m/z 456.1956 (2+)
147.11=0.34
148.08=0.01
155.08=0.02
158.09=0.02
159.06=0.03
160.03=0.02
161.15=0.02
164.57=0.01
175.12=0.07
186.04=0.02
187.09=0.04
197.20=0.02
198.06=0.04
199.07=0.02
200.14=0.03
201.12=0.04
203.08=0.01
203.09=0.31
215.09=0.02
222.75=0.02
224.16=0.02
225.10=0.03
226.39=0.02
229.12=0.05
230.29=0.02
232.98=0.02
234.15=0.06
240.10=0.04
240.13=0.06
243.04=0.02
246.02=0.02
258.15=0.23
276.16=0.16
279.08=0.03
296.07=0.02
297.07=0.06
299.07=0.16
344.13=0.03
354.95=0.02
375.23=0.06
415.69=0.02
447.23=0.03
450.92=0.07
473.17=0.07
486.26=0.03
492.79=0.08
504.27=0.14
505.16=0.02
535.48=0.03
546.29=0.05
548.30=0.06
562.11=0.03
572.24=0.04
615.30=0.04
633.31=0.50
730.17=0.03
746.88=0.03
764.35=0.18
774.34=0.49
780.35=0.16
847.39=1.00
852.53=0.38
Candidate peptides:
- M[+15.9949]MEEVEK - more likely than not, 75%
- MM[+15.9949]EEVEK - less likely, 20%
The site of the modification is ambiguous.
Organism: Mus musculus; Precursor neutral mass: 910.377 Da
Assigned peaks, taking the likeliest candidate:
| m/z | ion |
|---|---|
| 147.11 | y1 |
| 215.09 | b2-64 |
| 258.15 | y2-18 |
| 276.16 | y2 |
| 279.08 | b2 |
| 344.13 | b3-64 |
| 375.23 | y3 |
| 473.17 | b4-64 |
| 486.26 | y4-18 |
| 504.27 | y4 |
| 572.24 | b5-64 |
| 615.30 | y5-18 |
| 633.31 | y5 |
| 764.35 | y6 |

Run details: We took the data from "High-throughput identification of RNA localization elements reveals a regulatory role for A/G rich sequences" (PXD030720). Species sampled: Mus musculus. Desthiobiotinylated in vitro transcribed RNA probes on streptavidin beads incubated with differentiated CAD or N2a cell lysate; eluates TCA-precipitated, microwave-assisted trypsin digestion; nanoAcquity UPLC with Q Exactive, HCD; MaxQuant label-free. Recorded for this sample: material: RNA pull-down eluate from differentiated neuronal cell lysate; extract: desthiobiotinylated RNA affinity purification. Protease used: trypsin. For these measurements the instrument was Q Exactive HF. The peak lists were processed by MaxQuant, which moves fragments of known charge to their 1+ m/z.